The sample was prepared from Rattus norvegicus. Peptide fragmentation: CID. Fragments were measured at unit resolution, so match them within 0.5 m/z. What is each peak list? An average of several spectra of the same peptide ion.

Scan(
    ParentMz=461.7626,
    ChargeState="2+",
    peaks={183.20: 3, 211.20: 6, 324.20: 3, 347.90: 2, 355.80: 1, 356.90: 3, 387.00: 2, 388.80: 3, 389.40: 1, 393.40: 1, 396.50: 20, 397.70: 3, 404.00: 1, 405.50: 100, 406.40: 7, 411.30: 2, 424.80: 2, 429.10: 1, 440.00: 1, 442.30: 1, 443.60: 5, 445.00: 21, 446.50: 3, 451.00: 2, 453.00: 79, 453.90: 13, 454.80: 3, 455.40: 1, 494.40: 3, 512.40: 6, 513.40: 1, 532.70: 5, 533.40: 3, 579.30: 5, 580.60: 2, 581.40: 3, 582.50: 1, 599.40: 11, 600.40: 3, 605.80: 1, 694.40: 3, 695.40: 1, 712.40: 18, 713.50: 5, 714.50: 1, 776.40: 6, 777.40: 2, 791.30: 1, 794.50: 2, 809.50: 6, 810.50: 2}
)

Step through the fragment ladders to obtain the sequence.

Precursor record: m/z 461.7626 | charge 2+ | neutral mass 921.511 Da.

y ions, from the C-terminus, starting at water plus a proton (19.018):
y? 512.40: +493.38 = a stretch that the mass alone does not identify
y? 599.40: +87.00 = S
y? 712.40: +113.00 = L/I
y? 809.50: +97.10 = P
Step from the final y ion to the whole peptide (MH+): 113.02 = L/I

b ions read from the N-terminal end; the starting point is a proton (1.007):
b2 211.20: +210.19 = a gap that fits L/I + P (order open)
b3 324.20: +113.00 = L/I
b4 411.30: +87.10 = S
b? 776.40: +365.10 = a stretch that the mass alone does not identify
Mass difference, last b ion to MH+ minus H2O: 128.11 = K/Q

Partial sequence: LPLS[365.10 Da](K/Q). I and L are not distinguished.

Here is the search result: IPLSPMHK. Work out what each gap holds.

365.10: PMH, 365.152 by calculation
Total: 921.511 Da calculated, 921.511 Da from the precursor.

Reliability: 99%
Fragment annotation: 512.40 (y4); 599.40 (y5); 712.40 (y6); 356.90 (y6^2); 809.50 (y7); 405.50 (y7^2); 211.20 (b2); 324.20 (b3); 411.30 (b4); 776.40 (b7); 581.40 (y5-18); 694.40 (y6-18); 396.50 (y7-18^2); 183.20 (a2); 453.00 (prec-18^2); 513.40 (y4 isotope); 582.50 (y5-18 isotope); 600.40 (y5 isotope); 713.50 (y6 isotope); 777.40 (b7 isotope); 810.50 (y7 isotope)